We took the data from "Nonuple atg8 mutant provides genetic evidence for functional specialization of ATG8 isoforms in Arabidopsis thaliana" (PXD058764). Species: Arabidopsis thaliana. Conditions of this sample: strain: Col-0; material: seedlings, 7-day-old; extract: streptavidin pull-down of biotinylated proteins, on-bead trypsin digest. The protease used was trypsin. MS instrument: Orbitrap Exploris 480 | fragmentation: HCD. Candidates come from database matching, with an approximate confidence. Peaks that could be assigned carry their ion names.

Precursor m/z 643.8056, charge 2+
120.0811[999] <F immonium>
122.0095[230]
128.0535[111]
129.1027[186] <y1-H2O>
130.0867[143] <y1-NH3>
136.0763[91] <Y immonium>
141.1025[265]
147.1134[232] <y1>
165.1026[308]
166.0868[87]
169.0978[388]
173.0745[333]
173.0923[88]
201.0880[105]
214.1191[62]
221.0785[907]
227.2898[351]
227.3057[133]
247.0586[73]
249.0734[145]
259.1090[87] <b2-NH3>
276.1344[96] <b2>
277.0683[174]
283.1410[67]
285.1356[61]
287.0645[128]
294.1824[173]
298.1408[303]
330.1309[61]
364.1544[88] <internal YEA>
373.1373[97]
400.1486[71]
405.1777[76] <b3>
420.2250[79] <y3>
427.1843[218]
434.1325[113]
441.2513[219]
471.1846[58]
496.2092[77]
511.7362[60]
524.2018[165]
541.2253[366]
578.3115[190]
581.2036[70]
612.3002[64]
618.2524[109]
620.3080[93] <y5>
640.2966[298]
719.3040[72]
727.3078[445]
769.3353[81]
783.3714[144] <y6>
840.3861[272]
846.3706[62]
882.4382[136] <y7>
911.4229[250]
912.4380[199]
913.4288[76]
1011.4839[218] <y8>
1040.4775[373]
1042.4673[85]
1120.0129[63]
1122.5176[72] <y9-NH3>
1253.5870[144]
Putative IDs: {"FQEVYEASWK": "95%"}
Modifications: none
Chemical formula: C61H83N13O18
Error: -1.0 ppm
Backbone bonds with an ion: 6 of 9
Source protein: Cytosolic isocitrate dehydrogenase [NADP] (CICDH, Q9SRZ6)
Location: 227-236
Species: Arabidopsis thaliana
Observed mass: 1285.597 Da
Cleavage: one end was not made by the enzyme
Order not shown by the fragments: F1-Q2, E6-A7, S8-W9